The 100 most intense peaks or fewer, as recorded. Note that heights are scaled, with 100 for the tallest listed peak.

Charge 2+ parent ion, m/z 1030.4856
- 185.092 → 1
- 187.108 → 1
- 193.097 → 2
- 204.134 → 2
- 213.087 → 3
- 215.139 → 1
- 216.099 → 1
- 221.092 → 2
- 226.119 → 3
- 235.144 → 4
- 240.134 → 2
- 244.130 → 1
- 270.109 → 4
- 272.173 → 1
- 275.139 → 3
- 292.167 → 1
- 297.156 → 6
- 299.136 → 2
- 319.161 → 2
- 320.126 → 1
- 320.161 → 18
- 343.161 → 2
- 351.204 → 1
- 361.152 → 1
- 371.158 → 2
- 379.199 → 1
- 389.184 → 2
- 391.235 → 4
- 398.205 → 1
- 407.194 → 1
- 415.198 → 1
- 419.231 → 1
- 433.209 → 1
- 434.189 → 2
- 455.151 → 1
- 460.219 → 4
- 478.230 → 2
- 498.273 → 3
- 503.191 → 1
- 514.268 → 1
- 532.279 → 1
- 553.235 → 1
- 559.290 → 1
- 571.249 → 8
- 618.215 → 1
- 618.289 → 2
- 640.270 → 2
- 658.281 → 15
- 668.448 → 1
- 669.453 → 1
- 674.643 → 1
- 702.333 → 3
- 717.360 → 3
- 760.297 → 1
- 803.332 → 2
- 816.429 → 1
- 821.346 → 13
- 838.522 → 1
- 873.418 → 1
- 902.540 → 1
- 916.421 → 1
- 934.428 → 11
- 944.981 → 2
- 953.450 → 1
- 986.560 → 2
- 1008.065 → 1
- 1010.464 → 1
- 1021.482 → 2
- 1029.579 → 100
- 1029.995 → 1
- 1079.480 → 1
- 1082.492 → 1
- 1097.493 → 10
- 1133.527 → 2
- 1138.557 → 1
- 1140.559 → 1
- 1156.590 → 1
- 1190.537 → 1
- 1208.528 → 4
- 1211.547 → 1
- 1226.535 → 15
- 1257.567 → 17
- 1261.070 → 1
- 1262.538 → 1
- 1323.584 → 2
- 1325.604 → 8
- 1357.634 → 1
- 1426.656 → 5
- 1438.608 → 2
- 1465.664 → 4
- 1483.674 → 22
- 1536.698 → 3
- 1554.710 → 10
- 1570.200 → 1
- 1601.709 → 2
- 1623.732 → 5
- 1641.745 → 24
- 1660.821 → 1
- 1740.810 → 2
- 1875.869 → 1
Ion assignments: 204.134 = y2 +GK, 319.161 = y3 +D, 434.189 = y4 +D, 571.249 = y5 +H, 658.281 = y6 +S, 821.346 = y7 +Y, 934.428 = y8 +L, 1097.493 = y9 +Y, 1226.535 = y10 +E, 1325.604 = y11 +V, 1426.656 = y12 +T, 1483.674 = y13 +G, 1554.710 = y14 +A, 1641.745 = y15 +S, 1740.810 = y16 +V, 320.161 = b3 +VGY, 419.231 = b4 +V, 187.108 = y2-NH3, 553.235 = y5-H2O, 640.270 = y6-H2O, 803.332 = y7-H2O, 916.421 = y8-H2O, 1079.480 = y9-H2O, 1208.528 = y10-H2O, 1465.664 = y13-H2O, 1536.698 = y14-H2O, 1623.732 = y15-H2O, 559.290 = b6-H2O, 717.360 = b8-H2O, 816.429 = b9-H2O, 292.167 = a3, 391.235 = a4, 1021.482 = parent-H2O++, 193.097 = int GY-CO, 216.099 = int SAG, 221.092 = int GY, 407.194 = int GYVS, 455.151 = int SHDD, 503.191 = int YSHD
Putative peptide: VGYVSAGTVEYLYSHDDGK (near certain)
PTMs: none; Elemental formula: C92H134N22O32; Theoretical neutral mass: 2058.9535 Da; Intensity explained: 50%; Bond coverage: 15 of 18; Protein match: Acetyl-CoA carboxylase (ACC1, Q00955)

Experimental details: Species sampled: Saccharomyces cerevisiae. Recorded for this sample: material: affinity pull-down eluate. Digestion of the proteins employed trypsin. Recorded on Orbitrap Fusion Lumos. The peak lists were processed by MaxQuant, which moves fragments of known charge to their 1+ m/z.